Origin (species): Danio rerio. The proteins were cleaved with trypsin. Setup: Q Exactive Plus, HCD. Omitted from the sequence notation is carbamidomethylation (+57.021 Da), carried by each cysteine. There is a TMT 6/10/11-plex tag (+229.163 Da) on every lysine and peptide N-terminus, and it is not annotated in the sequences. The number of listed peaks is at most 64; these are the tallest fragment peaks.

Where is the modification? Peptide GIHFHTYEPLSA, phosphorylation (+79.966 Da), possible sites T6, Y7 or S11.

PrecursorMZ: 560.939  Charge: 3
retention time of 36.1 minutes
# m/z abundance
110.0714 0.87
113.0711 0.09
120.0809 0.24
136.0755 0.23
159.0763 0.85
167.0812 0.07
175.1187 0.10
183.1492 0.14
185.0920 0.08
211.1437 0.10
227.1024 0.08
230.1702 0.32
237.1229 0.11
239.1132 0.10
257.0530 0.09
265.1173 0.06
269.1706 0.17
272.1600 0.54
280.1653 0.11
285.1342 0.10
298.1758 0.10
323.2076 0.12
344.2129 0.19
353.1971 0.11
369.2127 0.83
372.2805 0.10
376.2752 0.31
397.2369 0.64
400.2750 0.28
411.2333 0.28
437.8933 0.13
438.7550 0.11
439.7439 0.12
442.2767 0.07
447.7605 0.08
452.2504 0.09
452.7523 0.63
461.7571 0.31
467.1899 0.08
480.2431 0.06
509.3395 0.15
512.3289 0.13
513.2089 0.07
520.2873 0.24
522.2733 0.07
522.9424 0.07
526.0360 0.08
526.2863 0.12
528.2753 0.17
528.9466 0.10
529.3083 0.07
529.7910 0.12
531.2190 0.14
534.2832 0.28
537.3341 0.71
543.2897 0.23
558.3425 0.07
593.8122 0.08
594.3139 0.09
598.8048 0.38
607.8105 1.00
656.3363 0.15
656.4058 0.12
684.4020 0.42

Site = S11; peptide = GIHFHTYEPLS(ph)A. The site that agrees with b7++ at 543.2897, b8++ at 607.8105 and b9++ at 656.3363 is S11 and not Y7. A fit to b6++ at 461.7571, b7++ at 543.2897 and b8++ at 607.8105 is obtained with S11 and not with T6.

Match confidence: 99%
Interpreted peaks: 257.0530 y2+; 467.1899 y4+; 400.2750 b2+; 537.3341 b3+; 269.1706 b3++; 684.4020 b4+; 411.2333 b5++; 461.7571 b6++; 543.2897 b7++; 607.8105 b8++; 656.3363 b9++; 159.0763 y2-H3PO4+; 272.1600 y3-H3PO4+; 369.2127 y4-H3PO4+; 452.7523 b6-H2O++; 534.2832 b7-H2O++; 598.8048 b8-H2O++; 372.2805 a2+; 509.3395 a3+; 656.4058 a4+; 528.2753 precursor-H3PO4+++; 183.1492 int PL-CO; 211.1437 int PL; 227.1024 int EP; 237.1229 int TY-CO; 239.1132 int HT; 265.1173 int TY; 285.1342 int HF; 531.2190 int HTYE; 110.0714 Imm-H; 120.0809 Imm-F; 136.0755 Imm-Y; 230.1702 whole tag